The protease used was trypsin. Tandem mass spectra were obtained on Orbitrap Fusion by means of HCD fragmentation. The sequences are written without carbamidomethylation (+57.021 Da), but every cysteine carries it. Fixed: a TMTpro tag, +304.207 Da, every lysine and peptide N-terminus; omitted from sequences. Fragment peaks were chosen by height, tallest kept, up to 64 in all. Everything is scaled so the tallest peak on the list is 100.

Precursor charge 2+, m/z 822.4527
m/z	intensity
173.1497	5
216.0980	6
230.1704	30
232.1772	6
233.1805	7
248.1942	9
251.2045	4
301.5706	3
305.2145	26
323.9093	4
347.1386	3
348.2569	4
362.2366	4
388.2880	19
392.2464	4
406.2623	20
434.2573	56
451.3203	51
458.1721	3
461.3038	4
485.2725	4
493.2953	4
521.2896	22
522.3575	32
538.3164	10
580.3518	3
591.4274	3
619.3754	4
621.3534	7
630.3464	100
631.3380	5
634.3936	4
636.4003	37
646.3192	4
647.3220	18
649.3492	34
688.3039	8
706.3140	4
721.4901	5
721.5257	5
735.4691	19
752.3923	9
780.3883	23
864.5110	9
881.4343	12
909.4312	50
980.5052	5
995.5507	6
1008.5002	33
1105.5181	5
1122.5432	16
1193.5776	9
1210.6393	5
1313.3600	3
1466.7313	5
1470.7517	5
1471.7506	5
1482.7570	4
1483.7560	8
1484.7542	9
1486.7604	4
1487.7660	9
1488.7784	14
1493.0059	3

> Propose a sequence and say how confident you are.
ESQMEVNAK
Reliability: 0.99

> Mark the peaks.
[(216.0980, "internal-SQ"), (305.2145, "tag ion"), (347.1386, "internal-SQM"), (406.2623, "a1"), (434.2573, "b1"), (451.3203, "y1"), (493.2953, "a2"), (521.2896, "b2"), (522.3575, "y2"), (619.3754, "y3-NH3"), (621.3534, "a3"), (631.3380, "b3-H2O"), (636.4003, "y3"), (649.3492, "b3"), (735.4691, "y4"), (752.3923, "a4"), (780.3883, "b4"), (864.5110, "y5"), (881.4343, "a5"), (909.4312, "b5"), (980.5052, "a6"), (995.5507, "y6"), (1008.5002, "b6"), (1105.5181, "b7-NH3"), (1122.5432, "b7"), (1193.5776, "b8"), (1210.6393, "y8")]

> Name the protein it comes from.
Leucine zipper putative tumor suppressor 1 (Lzts1, Q8CFC9), residues 398 to 406.

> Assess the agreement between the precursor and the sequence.
The computed m/z is 822.4496; the error is therefore +3.8 ppm.

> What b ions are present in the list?
b1, b2, b3, b4, b5, b6, b7 and b8.

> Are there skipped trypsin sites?
Missed cleavages: none.